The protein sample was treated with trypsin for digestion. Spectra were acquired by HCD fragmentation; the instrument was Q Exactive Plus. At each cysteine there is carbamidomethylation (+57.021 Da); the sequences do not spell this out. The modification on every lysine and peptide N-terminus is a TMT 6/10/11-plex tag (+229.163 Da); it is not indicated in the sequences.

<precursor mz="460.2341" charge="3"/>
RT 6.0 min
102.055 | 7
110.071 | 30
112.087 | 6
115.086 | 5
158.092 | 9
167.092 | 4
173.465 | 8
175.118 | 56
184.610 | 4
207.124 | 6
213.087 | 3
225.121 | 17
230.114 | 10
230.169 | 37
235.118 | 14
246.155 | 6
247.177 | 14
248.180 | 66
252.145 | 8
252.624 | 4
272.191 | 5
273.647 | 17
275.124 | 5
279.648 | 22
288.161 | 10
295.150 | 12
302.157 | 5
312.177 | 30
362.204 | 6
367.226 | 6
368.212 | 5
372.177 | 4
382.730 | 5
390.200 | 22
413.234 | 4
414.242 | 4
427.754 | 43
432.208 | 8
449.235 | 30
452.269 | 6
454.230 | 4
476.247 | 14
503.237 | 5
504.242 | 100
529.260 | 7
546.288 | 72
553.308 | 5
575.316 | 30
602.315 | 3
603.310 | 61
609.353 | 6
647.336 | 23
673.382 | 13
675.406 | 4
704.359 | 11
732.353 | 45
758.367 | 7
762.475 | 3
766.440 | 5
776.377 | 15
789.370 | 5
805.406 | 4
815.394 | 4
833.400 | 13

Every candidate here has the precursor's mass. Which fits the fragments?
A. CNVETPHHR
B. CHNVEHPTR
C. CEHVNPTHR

A, CNVETPHHR.

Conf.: 0.99
Peak annotations: [(102.055, "E immonium"), (110.071, "H immonium"), (112.087, "R-17 immonium"), (158.092, "y1-17"), (175.118, "y1"), (207.124, "internal PH-28"), (225.121, "y3^2"), (230.169, "whole tag"), (235.118, "internal PH"), (273.647, "y4^2"), (275.124, "internal HH"), (295.150, "y2-17"), (312.177, "y2"), (362.204, "a1"), (372.177, "internal PHH"), (390.200, "b1"), (432.208, "y3-17"), (449.235, "y3"), (454.230, "precursor-18^3"), (476.247, "a2"), (504.242, "b2"), (529.260, "y4-17"), (546.288, "y4"), (575.316, "a3"), (603.310, "b3"), (647.336, "y5"), (704.359, "a4"), (732.353, "b4"), (758.367, "y6-18"), (776.377, "y6"), (805.406, "a5"), (815.394, "b5-18"), (833.400, "b5")]